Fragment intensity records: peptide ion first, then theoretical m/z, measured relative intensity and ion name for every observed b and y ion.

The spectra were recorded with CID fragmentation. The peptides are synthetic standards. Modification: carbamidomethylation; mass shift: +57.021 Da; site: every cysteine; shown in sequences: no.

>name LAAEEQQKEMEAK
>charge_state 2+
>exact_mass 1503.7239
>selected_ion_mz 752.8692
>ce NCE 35
#1 '218.150': 80 y2
#2 '256.166': 30 b3
#3 '347.193': 50 y3
#4 '368.189': 30 y6²⁺
#5 '385.208': 50 b4
#6 '478.233': 250 y4
#7 '496.247': 40 y8²⁺
#8 '514.251': 80 b5
#9 '560.769': 130 y9²⁺
#10 '579.777': 20 b10²⁺
#11 '607.276': 280 y5
#12 '625.290': 250 y10²⁺
#13 '642.309': 90 b6
#14 '644.298': 40 b11²⁺
#15 '660.809': 999 y11²⁺
#16 '679.816': 50 b12²⁺
#17 '696.327': 280 y12²⁺
#18 '735.371': 400 y6
#19 '770.368': 100 b7
#20 '863.429': 180 y7
#21 '898.463': 60 b8
#22 '991.488': 240 y8
#23 '1027.505': 230 b9
#24 '1120.530': 350 y9
#25 '1158.546': 130 b10
#26 '1249.573': 110 y10
#27 '1287.589': 440 b11
#28 '1320.610': 120 y11
#29 '1358.626': 170 b12

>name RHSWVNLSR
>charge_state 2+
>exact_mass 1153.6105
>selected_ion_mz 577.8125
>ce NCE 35
#1 '175.119': 110 y1
#2 '245.143': 60 y4²⁺
#3 '262.151': 50 y2
#4 '284.143': 20 b4²⁺
#5 '294.167': 60 b2
#6 '333.677': 20 b5²⁺
#7 '375.235': 50 y3
#8 '381.199': 40 b3
#9 '390.699': 130 b6²⁺
#10 '431.233': 20 y7²⁺
#11 '447.241': 110 b7²⁺
#12 '489.278': 60 y4
#13 '490.757': 180 b8²⁺
#14 '499.762': 250 y8²⁺
#15 '567.279': 90 b4
#16 '588.346': 60 y5
#17 '666.347': 190 b5
#18 '774.426': 180 y6
#19 '780.390': 190 b6
#20 '861.458': 480 y7
#21 '893.474': 190 b7
#22 '980.506': 340 b8
#23 '998.517': 999 y8

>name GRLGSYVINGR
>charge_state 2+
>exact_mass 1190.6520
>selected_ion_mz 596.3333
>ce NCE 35
#1 '175.119': 244 y1
#2 '214.130': 195 b2
#3 '232.140': 146 y2
#4 '236.137': 24 b5²⁺
#5 '327.214': 122 b3
#6 '346.183': 268 y3
#7 '361.203': 73 y6²⁺
#8 '367.203': 73 b7²⁺
#9 '384.235': 49 b4
#10 '404.719': 97 y7²⁺
#11 '423.745': 195 b8²⁺
#12 '433.230': 122 y8²⁺
#13 '459.267': 585 y4
#14 '471.267': 244 b5
#15 '480.767': 195 b9²⁺
#16 '489.772': 366 y9²⁺
#17 '509.277': 122 b10²⁺
#18 '558.336': 609 y5
#19 '567.823': 536 y10²⁺
#20 '634.331': 317 b6
#21 '721.399': 536 y6
#22 '733.399': 658 b7
#23 '808.431': 317 y7
#24 '846.483': 560 b8
#25 '865.453': 999 y8
#26 '960.526': 292 b9
#27 '978.537': 877 y9
#28 '1017.548': 341 b10